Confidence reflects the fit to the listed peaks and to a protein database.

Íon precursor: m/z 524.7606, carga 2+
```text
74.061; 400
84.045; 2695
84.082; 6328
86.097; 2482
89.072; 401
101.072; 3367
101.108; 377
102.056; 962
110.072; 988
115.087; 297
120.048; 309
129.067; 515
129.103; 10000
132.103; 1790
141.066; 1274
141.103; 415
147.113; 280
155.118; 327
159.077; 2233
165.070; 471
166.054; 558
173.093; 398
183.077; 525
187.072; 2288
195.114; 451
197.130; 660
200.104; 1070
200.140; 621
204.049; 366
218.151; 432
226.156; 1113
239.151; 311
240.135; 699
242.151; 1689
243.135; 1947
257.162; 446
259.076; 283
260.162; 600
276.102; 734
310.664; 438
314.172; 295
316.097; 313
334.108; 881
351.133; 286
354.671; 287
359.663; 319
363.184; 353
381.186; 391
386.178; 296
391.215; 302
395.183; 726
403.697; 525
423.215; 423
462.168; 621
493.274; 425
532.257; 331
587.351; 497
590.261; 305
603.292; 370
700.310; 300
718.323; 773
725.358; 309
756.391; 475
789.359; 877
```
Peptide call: GEM[Oxidation]QKQAQL (0.99)
PTMs: oxidation on M3 | Elemental formula: C42H73N13O16S | Precursor mass error: +4.5 ppm | Share of listed intensity explained: 55% | Bonds covered: 7 of 8 | Protein: Ribosome biogenesis protein BMS1 homolog (BMS1, Q14692) | Position in protein: 853-861 | Measured neutral mass: 1047.507 Da
Interpreted peaks:
ion	m/z
imm K-NH3	84.08
imm Q	101.07
imm E-H2O	84.05
imm L/I	86.10
b(2)	187.07
a(2)	159.08
y(2)-NH3	243.14
y(1)	132.10
y(2)-H2O	242.15
imm E	102.06
b(3)	334.11
b(7)	789.36
b(6)	718.32
b(7)++	395.18
b(4)	462.17
y(2)	260.16
y(5)	587.35
y(7)-NH3++	423.22
imm K	101.11
M[Oxidation]QKQ internal	532.26
b(6)++	359.66
b(3)-H2O	316.10
b(7)-CH4SO	725.36
b(5)	590.26
b(6)-H2O	700.31
b(7)-H2O++	386.18
y(3)-NH3	314.17

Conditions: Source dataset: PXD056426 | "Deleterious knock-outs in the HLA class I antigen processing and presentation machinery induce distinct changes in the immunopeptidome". The sample was sourced from Homo sapiens. Experimental condition: strain: HAP1; material: cultured cells; extract: HLA class I immunopeptides (W6/32 immunoprecipitation). Note that the peptides were measured with no protease digestion. Instrument used: Q Exactive HF. Fragmentation used: HCD.